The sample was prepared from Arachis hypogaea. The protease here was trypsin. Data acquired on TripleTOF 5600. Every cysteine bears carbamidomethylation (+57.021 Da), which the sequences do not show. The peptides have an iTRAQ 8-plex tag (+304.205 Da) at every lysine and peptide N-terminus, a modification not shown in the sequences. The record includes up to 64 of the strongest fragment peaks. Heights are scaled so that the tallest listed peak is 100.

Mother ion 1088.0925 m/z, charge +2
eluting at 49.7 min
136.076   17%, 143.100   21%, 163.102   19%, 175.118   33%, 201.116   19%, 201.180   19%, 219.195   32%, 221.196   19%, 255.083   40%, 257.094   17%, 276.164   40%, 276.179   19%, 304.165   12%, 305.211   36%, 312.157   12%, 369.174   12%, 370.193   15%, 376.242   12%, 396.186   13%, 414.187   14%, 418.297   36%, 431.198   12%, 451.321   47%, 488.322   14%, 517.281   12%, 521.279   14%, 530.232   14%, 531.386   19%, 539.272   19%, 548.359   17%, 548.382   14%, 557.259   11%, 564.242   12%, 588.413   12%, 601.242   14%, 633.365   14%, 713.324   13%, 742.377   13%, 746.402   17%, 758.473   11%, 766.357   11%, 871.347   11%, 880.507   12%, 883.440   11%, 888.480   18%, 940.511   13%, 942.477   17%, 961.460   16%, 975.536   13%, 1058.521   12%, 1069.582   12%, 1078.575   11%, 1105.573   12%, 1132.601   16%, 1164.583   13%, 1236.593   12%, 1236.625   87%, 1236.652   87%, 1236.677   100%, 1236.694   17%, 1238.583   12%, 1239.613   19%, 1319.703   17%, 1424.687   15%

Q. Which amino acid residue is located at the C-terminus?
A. That is arginine (R).

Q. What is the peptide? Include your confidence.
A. LLGYEYTGVELEIDTR
Confidence: firm, 99%

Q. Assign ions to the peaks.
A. 276.16 is y2 | 305.21 is tag ion | 418.30 is b1 | 175.12 is y1 | 531.39 is b2 | 746.40 is y6 | 136.08 is immonium Y | 1132.60 is y10 | 1424.69 is y12 | 880.51 is b5

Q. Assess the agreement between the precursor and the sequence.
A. m/z calculated: 1088.0780. Resulting error: +13.4 ppm.

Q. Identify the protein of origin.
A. Phospholipase A1 (Ahy_B03g066632, A0A445A4R0), residues 309 to 324 (other genes whose proteins hold it: 1).